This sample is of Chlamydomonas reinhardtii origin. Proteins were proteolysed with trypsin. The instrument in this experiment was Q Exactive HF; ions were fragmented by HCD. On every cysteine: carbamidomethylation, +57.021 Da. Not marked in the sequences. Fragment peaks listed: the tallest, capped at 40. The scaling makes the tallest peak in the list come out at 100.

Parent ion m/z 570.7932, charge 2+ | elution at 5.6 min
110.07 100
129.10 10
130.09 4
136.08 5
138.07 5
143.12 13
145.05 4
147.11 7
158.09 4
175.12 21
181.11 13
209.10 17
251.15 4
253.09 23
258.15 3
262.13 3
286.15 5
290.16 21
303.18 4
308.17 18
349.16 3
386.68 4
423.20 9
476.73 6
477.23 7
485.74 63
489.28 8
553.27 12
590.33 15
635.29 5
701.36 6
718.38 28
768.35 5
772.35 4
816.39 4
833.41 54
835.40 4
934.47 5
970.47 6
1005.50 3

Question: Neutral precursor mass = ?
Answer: With 1.00728 as the proton mass, (m/z − 1.00728) × 2 = 1139.572 Da.

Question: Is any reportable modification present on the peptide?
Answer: Negative.

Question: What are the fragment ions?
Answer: 110.07 Imm-H; 143.12 a2; 158.09 y1-NH3; 175.12 y1; 251.15 int LH; 253.09 int HD; 286.15 y2-NH3; 290.16 b3-H2O; 303.18 y2; 308.17 b3; 423.20 b4; 476.73 y8-H2O++; 477.23 y8-NH3++; 485.74 y8++; 489.28 y4; 590.33 y5; 701.36 y6-NH3; 718.38 y6; 833.41 y7; 970.47 y8

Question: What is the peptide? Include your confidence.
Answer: {"GLHDQTSVQR": "99%"}